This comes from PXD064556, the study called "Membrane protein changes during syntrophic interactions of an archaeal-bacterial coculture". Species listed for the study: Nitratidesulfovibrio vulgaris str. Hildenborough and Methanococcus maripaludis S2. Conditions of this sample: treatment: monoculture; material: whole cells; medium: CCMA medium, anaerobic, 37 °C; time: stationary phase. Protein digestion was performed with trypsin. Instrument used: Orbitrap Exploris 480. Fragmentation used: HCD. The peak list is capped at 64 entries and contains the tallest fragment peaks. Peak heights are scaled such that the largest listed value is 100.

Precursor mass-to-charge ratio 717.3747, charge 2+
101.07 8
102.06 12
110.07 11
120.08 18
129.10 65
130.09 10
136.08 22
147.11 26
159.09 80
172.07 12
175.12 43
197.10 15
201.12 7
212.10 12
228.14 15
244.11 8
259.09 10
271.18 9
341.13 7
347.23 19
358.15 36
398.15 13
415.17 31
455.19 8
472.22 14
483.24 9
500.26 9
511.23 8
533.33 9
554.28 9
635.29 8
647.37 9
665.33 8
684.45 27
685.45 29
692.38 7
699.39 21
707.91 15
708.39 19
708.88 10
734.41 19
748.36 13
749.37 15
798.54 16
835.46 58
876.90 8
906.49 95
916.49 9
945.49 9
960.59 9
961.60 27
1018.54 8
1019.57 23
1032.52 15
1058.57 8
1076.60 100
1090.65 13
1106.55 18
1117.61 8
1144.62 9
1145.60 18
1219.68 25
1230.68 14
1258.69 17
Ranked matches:
1) NGWGLATSNSVSLK (prob. 99%)
Modifications: none
Elemental formula: C62H100N18O21
Mass error: +2.7 ppm
Matched intensity: 51%
Organism: Methanococcus maripaludis
Order not fixed by the main ion series: N1-G2, S10-V11, S12-L13
Marked peaks: y1-H2O at 129.10 | y1-NH3 at 130.09 | y1 at 147.11 | immonium W at 159.09 | b2 at 172.07 | int SL at 201.12 | int GW at 244.11 | b3-NH3 at 341.13 | y3 at 347.23 | b3 at 358.15 | b4-NH3 at 398.15 | b4 at 415.17 | b5-NH3 at 511.23 | y5 at 533.33 | y6 at 647.37 | y7 at 734.41 | y8 at 835.46 | y9 at 906.49 | y10 at 1019.57 | y11-H2O at 1058.57 | y11 at 1076.60